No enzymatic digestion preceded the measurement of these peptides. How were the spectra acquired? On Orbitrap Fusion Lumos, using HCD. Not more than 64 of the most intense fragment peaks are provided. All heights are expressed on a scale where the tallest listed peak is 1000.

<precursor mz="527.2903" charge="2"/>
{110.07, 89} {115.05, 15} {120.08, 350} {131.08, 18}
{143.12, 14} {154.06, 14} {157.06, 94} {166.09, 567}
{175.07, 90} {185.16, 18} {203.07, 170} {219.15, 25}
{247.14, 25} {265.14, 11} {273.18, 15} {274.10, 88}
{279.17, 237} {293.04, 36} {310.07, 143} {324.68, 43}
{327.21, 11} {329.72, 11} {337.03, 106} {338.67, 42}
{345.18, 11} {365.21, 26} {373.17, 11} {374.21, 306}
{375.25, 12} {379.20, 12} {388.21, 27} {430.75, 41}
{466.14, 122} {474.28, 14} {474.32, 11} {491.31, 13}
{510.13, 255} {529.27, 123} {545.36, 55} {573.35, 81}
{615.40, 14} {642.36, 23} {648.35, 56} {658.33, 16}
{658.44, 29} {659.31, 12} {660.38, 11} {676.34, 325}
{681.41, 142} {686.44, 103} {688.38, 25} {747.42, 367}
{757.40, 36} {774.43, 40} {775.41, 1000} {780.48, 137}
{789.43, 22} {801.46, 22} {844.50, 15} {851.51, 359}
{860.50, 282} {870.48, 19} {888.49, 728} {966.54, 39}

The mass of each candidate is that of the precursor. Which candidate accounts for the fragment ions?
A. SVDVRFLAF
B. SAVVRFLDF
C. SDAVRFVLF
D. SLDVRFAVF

(C)
Matched b and y fragment ions: 3 for A, 4 for B, 16 for C and 4 for D.

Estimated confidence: 0.99
Fragment assignments: 166.09: y(1), 279.17: y(2), 681.41: y(5), 780.48: y(6), 851.51: y(7), 966.54: y(8), 203.07: b(2), 274.10: b(3), 373.17: b(4), 529.27: b(5), 265.14: b(5)²⁺, 676.34: b(6), 338.67: b(6)²⁺, 775.41: b(7), 388.21: b(7)²⁺, 888.49: b(8), 658.33: b(6)-H2O, 659.31: b(6)-NH3, 757.40: b(7)-H2O, 379.20: b(7)-H2O²⁺, 870.48: b(8)-H2O, 175.07: a(2), 345.18: a(4), 648.35: a(6), 747.42: a(7), 860.50: a(8), 219.15: FV-CO internal, 247.14: FV internal, 327.21: AVR internal, 474.28: AVRF internal, 120.08: F immonium